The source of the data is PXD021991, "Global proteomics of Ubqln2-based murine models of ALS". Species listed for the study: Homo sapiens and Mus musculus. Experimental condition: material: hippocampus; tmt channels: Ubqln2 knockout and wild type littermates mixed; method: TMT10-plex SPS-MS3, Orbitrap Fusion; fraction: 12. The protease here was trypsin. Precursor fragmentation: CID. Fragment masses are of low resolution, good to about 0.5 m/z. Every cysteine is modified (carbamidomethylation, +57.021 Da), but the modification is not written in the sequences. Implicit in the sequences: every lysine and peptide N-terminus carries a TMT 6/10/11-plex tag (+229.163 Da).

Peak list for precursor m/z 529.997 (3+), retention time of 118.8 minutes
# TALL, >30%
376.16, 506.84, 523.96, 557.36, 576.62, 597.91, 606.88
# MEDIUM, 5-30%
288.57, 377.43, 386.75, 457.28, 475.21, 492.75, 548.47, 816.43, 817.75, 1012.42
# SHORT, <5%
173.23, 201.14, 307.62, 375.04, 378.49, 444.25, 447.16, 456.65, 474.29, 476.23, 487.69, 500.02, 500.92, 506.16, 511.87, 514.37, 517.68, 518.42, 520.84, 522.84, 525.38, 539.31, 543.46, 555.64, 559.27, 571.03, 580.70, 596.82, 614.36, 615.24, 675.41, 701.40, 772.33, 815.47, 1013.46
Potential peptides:
* LTGISDPVTVK (prob. 99%)
Monoisotopic mass: 1586.9649 Da
Intensity explained: 78%
Backbone bonds with an ion: 7 of 10
Order not shown by the fragments: L1-I4
Annotation: 597.91 [b10-H2O++] | 557.36 [b9++] | 506.84 [b8++] | 376.16 [y1+] | 606.88 [b10++] | 523.96 [precursor-H2O+++] | 457.28 [b7++ or y2-H2O+] | 475.21 [y2+] | 816.43 [b6+] | 386.75 [y5++] | 1012.42 [b8+] | 288.57 [y3++] | 548.47 [b9-H2O++] | 1013.46 [b8+ 13C] | 614.36 [b4+] | 476.23 [y2+ 13C] | 675.41 [y4+] | 701.40 [b5+] | 615.24 [b4+ 13C]